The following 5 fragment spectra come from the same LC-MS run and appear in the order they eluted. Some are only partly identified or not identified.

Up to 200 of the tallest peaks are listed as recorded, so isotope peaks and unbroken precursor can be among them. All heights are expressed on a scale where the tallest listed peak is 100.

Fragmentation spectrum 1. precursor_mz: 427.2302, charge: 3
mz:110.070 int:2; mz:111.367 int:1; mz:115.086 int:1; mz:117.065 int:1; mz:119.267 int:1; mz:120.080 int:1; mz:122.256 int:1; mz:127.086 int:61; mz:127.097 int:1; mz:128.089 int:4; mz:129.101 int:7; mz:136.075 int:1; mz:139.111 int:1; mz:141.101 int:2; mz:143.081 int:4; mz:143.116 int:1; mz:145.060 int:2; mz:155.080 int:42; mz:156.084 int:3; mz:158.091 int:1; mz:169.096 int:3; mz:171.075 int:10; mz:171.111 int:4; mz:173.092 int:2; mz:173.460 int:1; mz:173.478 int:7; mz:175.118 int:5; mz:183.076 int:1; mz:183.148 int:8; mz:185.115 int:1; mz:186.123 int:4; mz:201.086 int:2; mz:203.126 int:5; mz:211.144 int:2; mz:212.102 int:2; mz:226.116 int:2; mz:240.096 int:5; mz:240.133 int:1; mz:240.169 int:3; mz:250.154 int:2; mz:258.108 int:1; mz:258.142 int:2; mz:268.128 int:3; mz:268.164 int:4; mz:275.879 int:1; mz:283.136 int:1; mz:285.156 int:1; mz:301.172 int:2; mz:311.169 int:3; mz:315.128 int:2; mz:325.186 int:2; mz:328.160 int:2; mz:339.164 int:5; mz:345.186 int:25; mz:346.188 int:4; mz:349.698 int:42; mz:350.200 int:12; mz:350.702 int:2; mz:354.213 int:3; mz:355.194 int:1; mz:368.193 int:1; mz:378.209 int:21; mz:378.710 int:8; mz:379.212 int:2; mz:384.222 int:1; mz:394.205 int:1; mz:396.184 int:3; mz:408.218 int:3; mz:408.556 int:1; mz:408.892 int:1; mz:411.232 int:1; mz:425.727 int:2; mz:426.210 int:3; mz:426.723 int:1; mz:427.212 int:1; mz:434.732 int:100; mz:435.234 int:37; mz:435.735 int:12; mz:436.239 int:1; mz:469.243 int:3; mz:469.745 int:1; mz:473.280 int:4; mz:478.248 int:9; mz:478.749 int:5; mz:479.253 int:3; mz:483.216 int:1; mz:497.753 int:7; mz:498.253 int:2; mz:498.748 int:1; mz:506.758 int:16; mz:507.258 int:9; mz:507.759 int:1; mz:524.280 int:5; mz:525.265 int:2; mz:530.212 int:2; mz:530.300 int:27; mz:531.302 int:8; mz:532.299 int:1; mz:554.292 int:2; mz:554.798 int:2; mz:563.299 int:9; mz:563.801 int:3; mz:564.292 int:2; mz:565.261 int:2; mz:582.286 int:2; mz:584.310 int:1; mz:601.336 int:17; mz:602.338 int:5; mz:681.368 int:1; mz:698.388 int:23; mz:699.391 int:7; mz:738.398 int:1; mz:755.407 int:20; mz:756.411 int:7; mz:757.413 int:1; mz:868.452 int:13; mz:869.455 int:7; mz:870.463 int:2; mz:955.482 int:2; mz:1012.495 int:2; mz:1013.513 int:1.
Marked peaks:
175.118,y1 +R
345.186,y3 +P(ox)G
473.280,y4 +K
530.300,y5 +G
601.336,y6 +A
301.172,y6++
698.388,y7 +P
349.698,y7++
755.407,y8 +G
378.209,y8++
868.452,y9 +P(ox)
434.732,y9++
955.482,y10 +S
478.248,y10++
506.758,y11++ +G
563.299,y12++ +L
408.218,y13+++ +P
155.080,b2 +GP
268.164,b3 +L
325.186,b4 +G
525.265,b6 +SP(ox)
582.286,b7 +G
158.091,y1-NH3
328.160,y3-NH3
584.310,y6-NH3
681.368,y7-NH3
469.243,y10-H2O++
497.753,y11-H2O++
554.292,y12-H2O++
250.154,b3-H2O
394.205,b5-H2O
127.086,a2
240.169,a3
117.065,int GS-CO
141.101,int PA-CO
143.081,int P(ox)G-CO
143.116,int LG-CO
145.060,int GS
169.096,int PA
171.075,int P(ox)G
171.111,int LG
173.092,int SP(ox)-CO
183.076,int SP(ox)-H2O
183.148,int PL-CO
186.123,int GK
201.086,int SP(ox)
211.144,int PL
226.116,int GPA
240.096,int GSP(ox)-H2O
240.133,int LGS-H2O
258.108,int GSP(ox)
258.142,int LGS
268.128,int P(ox)GP
283.136,int GPAG
315.128,int GSP(ox)G
339.164,int P(ox)GPA
354.213,int PAGK
355.194,int PLGS
396.184,int P(ox)GPAG
524.280,int P(ox)GPAGK
128.089,a2 13C
156.084,b2 13C
346.188,y3 13C
350.200,y7++ 13C
350.702,y7++ 13C2
378.710,y8++ 13C
379.212,y8++ 13C2
408.556,y13+++ 13C
408.892,y13+++ 13C2
435.234,y9++ 13C
435.735,y9++ 13C2
436.239,y9++ 13C3
469.745,y10-H2O++ 13C
478.749,y10++ 13C
479.253,y10++ 13C2
498.253,y11-H2O++ 13C
507.258,y11++ 13C
507.759,y11++ 13C2
531.302,y5 13C
554.798,y12-H2O++ 13C
563.801,y12++ 13C
602.338,y6 13C
699.391,y7 13C
756.411,y8 13C
757.413,y8 13C2
869.455,y9 13C
870.463,y9 13C2
Suggested sequence: GPLGSP(ox)GPAGKP(ox)GR, probability 0.75

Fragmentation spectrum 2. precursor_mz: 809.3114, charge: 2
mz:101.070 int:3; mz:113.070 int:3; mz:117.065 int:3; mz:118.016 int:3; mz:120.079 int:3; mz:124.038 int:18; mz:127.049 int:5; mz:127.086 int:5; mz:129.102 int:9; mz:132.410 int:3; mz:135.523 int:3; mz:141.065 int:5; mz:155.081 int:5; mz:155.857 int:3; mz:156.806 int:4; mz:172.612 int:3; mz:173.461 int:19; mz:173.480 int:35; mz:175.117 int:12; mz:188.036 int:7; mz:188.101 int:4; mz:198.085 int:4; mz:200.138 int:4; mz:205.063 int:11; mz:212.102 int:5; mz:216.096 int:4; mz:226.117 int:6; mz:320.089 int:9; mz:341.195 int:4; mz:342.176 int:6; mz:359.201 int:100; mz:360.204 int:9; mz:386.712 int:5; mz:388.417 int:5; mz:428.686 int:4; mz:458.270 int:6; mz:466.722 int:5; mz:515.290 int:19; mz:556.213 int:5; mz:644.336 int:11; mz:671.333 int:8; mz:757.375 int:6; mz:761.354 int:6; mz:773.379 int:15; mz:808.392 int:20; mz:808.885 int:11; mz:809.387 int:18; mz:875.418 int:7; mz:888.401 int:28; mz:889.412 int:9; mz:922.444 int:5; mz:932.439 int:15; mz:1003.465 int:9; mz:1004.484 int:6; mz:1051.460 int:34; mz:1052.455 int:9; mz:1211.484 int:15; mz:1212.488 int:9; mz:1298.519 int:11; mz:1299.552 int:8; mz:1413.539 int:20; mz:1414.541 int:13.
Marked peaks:
175.117,y1 +R
359.201,y3 +PS
458.270,y4 +V
515.290,y5 +G
644.336,y6 +E
773.379,y7 +E
888.401,y8 +D
1051.460,y9 +Y
1211.484,y10 +C(cam)
1298.519,y11 +S
1413.539,y12 +D
205.063,b2 +GM(ox)
320.089,b3 +D
341.195,y3-H2O
342.176,y3-NH3
141.065,b2-CH4SO
360.204,y3 13C
1052.455,y9 13C
1212.488,y10 13C
1414.541,y12 13C
Suggested sequence: GM(ox)DSC(cam)YDEEGVPSR, probability 0.99

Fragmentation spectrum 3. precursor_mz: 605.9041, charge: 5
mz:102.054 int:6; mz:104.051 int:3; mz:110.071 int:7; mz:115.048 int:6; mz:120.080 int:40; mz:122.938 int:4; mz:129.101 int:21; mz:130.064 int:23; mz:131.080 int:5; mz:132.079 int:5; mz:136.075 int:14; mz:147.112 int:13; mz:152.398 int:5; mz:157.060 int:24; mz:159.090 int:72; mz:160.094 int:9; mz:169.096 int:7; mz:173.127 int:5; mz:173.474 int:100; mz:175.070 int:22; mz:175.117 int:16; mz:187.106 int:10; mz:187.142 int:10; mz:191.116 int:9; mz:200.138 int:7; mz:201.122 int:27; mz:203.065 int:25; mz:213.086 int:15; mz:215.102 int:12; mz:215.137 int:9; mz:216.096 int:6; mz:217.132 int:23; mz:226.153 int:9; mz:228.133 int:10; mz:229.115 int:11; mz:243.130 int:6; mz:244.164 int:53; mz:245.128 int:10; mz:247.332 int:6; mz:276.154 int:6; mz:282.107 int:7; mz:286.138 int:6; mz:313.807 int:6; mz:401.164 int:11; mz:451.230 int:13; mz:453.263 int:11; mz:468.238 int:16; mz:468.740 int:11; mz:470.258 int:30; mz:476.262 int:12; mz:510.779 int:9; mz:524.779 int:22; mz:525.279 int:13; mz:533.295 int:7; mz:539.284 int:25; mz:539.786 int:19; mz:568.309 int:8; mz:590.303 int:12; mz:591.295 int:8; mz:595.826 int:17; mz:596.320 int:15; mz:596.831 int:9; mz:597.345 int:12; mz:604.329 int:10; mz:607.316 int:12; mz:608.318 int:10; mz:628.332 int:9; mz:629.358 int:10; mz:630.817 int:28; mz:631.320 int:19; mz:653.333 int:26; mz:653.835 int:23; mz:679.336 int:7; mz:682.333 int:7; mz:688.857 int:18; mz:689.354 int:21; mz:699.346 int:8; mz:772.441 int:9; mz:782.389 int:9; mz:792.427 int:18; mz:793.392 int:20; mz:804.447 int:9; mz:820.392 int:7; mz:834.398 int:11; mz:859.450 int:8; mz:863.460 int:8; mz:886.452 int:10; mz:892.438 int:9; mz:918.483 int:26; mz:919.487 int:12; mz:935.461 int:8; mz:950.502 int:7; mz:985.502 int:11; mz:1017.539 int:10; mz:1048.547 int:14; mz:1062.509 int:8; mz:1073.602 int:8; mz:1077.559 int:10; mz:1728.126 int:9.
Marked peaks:
147.112,y1 +K
244.164,y2 +P
187.106,y3++ +E
470.258,y4 +P
792.427,y7 +GKH
453.263,y8++ +I
510.779,y9++ +D
1077.559,y10 +G
539.284,y10++
595.826,y11++ +L
653.333,y12++ +D
688.857,y13++ +A
203.065,b2 +SD
129.101,y1-H2O
226.153,y2-H2O
282.107,b3-H2O
175.070,a2
286.138,int DLG
401.164,int DLGD
476.262,int PHGAL
102.054,imm E
110.071,imm H
120.080,imm F
159.090,imm W
160.094,imm W 13C
539.786,y10++ 13C
653.835,y12++ 13C
689.354,y13++ 13C
Suggested sequence: SDPFTLNPHGALPDWADLGDIGKHPEPK picked at isotope +1, probability 0.90

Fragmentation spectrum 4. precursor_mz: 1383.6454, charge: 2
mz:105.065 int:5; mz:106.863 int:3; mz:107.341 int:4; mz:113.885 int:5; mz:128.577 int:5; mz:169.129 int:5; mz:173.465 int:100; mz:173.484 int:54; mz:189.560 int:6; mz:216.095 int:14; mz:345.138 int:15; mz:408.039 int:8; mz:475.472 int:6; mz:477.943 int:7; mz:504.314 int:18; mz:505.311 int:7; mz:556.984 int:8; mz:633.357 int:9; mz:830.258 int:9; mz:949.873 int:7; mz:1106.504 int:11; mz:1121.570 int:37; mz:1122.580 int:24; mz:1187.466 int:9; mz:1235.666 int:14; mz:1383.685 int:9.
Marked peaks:
504.314,y4
633.357,y5 +E
1121.570,y9
216.095,b2 +SQ
345.138,b3 +E
1122.580,y9 13C
Suggested sequence: SQEPLPDDDEEFELPEYVEPFLK picked at isotope +1, probability 0.60

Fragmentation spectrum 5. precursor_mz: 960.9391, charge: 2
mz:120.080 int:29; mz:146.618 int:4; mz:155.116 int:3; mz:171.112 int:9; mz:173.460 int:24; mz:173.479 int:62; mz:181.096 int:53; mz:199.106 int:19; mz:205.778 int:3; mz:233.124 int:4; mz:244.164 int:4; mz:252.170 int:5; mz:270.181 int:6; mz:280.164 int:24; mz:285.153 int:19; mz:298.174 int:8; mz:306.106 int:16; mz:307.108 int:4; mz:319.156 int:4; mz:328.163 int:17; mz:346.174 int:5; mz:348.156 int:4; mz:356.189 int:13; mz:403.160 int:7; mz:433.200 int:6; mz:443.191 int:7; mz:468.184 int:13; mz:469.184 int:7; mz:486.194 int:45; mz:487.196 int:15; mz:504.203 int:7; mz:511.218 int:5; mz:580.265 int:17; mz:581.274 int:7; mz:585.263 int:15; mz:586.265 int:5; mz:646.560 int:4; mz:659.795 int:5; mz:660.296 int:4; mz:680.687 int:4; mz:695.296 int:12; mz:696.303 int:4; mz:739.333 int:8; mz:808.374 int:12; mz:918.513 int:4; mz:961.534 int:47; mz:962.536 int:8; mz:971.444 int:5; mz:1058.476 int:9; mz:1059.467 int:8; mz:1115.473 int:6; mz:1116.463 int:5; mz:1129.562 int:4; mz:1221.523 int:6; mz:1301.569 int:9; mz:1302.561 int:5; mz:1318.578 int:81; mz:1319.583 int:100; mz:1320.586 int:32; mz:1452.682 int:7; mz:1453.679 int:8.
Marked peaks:
319.156,y3 +DGK
433.200,y4 +N
580.265,y5 +F
695.296,y6 +D
808.374,y7 +L
971.444,y8 +Y
1058.476,y9 +S
1221.523,y10 +Y
1318.578,y11 +P
659.795,y11++
306.106,b2 +(carb)-DF
403.160,b3 +P
504.203,b4 +T
1301.569,y11-NH3
486.194,b4-H2O
585.263,b5-H2O
280.164,int PTV-H2O
298.174,int PTV
328.163,int FPT-H2O
346.174,int FPT
511.218,int PYSY
120.080,imm F
307.108,b2 13C
487.196,b4-H2O 13C
581.274,y5 13C
586.265,b5-H2O 13C
660.296,y11++ 13C
696.303,y6 13C
1319.583,y11 13C
1320.586,y11 13C2
Suggested sequence: (carb)-DFPTVPYSYLDFNDGK, probability 0.85

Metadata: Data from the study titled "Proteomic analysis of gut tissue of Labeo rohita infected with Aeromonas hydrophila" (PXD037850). Species of origin: Labeo rohita. Sample details: material: intestine tissue; treatment: vehicle (PBS injection); time: 48 hours post infection. Proteolytic enzyme: trypsin. MS/MS on Orbitrap Fusion, fragmentation by HCD.